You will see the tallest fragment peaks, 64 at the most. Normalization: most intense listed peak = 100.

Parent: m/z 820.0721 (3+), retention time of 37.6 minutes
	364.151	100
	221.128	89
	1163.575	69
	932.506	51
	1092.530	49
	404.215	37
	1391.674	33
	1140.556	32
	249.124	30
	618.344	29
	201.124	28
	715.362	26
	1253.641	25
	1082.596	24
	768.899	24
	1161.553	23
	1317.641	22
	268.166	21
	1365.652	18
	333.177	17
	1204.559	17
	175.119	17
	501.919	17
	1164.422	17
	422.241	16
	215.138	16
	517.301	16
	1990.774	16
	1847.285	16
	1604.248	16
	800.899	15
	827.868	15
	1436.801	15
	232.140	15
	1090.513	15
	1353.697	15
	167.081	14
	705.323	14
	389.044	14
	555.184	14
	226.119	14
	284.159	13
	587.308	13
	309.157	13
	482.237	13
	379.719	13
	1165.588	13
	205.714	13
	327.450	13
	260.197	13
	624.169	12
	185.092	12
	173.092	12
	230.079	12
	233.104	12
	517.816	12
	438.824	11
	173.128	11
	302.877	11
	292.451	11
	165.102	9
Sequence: ATITAVDADPSVLNEM[Oxidation]VQAFHGR
Match confidence: 0.90
Modified residues: oxidation on M16 | Chemical formula: C105H168N30O36S | Error: -0.5 ppm | Explained intensity: 19% | Cleavages seen: 9 of 22 | Taxon: Flavobacterium johnsoniae | Precursor neutral mass: 2457.194 Da | Stretches of unproven order: A1-T2, I3-D9, P10-V12, E15-V17, A19-H21
Marked peaks:
y10-CH4SO 1140.56
y6 715.36
y11-CH4SO 1253.64
y14-CH4SO 2+ 768.90
y11 1317.64
b3-H2O 268.17
y10 1204.56
y1 175.12
y14 2+ 800.90
y2 232.14
y9 1090.51
y5 587.31
b2 173.09
Looks chimeric with: TFDIAC[Carbamidomethyl]SNITIAGEK [z=2] - b2 249.12, y3 333.18, b3 364.15, y4 404.22, y5 517.30, y6 618.34, y9 932.51, y10 1092.53, y11 1163.58

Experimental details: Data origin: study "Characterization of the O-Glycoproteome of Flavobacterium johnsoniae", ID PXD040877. The sample under study is from Flavobacterium johnsoniae UW101. Sample details: strain: UW101; extract: SDS-PAGE gel bands, trypsin digest. The enzyme used for digestion was trypsin. Spectrometer: Orbitrap Fusion Lumos.